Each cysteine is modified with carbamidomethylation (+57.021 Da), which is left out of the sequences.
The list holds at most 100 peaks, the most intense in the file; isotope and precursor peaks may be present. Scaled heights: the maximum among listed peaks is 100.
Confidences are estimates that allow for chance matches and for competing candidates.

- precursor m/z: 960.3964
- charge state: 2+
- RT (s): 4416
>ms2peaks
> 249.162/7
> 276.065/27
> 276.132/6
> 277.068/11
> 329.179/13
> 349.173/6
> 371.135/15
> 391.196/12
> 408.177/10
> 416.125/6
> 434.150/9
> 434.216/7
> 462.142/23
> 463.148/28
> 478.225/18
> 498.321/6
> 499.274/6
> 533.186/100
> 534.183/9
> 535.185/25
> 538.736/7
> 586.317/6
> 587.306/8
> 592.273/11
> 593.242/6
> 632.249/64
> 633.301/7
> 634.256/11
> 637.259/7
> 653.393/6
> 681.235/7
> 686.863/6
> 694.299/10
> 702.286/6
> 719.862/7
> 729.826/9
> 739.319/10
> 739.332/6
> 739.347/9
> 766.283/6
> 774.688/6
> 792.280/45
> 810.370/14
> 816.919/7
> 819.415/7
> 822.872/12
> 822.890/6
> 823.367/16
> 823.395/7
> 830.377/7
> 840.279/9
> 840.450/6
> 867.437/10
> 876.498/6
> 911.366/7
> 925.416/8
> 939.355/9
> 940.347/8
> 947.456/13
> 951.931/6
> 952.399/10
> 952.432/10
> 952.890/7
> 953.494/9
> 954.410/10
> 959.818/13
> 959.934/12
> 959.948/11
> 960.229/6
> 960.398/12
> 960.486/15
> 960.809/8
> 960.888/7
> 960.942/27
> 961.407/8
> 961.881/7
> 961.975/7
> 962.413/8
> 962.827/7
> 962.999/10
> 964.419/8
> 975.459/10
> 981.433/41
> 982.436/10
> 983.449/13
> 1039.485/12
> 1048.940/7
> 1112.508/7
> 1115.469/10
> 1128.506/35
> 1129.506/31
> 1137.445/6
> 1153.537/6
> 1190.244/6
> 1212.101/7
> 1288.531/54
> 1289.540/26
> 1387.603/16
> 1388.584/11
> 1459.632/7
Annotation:
y3+ +SER 391.20
y4+ +S 478.23
y5+ +N 592.27
y6+ +F 739.33
y7+ +A 810.37
y9+ +GN 981.43
y10+ +F 1128.51
y11+ +C 1288.53
y12+ +V 1387.60
y12++ 694.30
y13++ +A 729.83
y14++ +W 822.87
b2+ +DC 276.07
b3+ +W 462.14
b4+ +A 533.19
b5+ +V 632.25
b6+ +C 792.28
b7+ +F 939.36
y9-NH3+ 964.42
a3+ 434.15
prec++ 960.40
b2+ isotope 277.07
y14++ isotope 823.37
y9+ isotope 982.44
y10+ isotope 1129.51
y11+ isotope 1289.54
Peptide call: DCWAVCFGNAFNSSER - 99%
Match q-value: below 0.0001
Order not shown by the fragments: D1-C2, G8-N9, S14-R16

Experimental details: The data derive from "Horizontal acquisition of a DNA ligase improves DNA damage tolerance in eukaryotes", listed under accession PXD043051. Material from Adineta vaga was analysed. Recorded for this sample: material: whole animal soluble protein extract. The protein sample was treated with trypsin for digestion. The spectra were recorded on timsTOF Pro.